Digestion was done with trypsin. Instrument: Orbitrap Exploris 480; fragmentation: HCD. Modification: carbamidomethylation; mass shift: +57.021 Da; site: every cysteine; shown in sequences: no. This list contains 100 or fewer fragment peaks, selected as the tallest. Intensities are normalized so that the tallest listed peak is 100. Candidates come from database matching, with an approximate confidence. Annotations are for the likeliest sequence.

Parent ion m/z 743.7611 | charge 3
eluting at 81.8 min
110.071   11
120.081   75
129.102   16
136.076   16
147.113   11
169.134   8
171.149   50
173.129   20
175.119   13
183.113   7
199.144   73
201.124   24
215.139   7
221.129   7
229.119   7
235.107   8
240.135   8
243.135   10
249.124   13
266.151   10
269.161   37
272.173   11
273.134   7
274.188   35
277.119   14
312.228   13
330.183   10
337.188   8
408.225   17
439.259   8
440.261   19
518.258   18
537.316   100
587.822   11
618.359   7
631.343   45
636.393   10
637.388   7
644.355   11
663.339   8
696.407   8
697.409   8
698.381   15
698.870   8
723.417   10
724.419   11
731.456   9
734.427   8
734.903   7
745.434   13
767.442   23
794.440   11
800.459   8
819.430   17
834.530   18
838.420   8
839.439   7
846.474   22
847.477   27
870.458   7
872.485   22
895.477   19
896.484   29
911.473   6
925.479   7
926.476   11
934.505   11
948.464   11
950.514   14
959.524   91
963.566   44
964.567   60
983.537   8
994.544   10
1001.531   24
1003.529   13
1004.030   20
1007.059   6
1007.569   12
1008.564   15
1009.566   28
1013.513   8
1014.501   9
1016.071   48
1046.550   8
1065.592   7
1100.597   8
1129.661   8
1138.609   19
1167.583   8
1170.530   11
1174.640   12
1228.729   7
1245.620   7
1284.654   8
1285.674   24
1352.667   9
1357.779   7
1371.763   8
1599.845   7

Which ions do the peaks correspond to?
175.119: y1, 274.188: y2, 518.258: y4, 631.343: y5, 872.485: y7, 1001.531: y8, 1100.597: y9, 698.381: y12^2, 959.524: y17^2, 1016.071: y18^2, 1065.592: y19^2, 199.144: b2, 312.228: b3, 834.530: b8, 1357.779: b13, 950.514: y17-H2O^2, 1007.059: y18-H2O^2, 734.427: b14-H2O^2, 171.149: a2, 266.151: internal PAP, 1007.569: y18-H2O^2 M+1

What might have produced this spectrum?
VVLPTRPAPPTVEQILEDVR (very strong, 99%)

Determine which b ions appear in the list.
b2, b3, b8 and b13.

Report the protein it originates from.
UPF0449 protein C19orf25 homolog (Q9D7E4), residues 9 to 28.

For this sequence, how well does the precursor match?
+3.9 ppm, based on a calculated m/z of 743.7582.

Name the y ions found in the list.
y1, y2, y4, y5, y7, y8, y9, y12, y17, y18 and y19.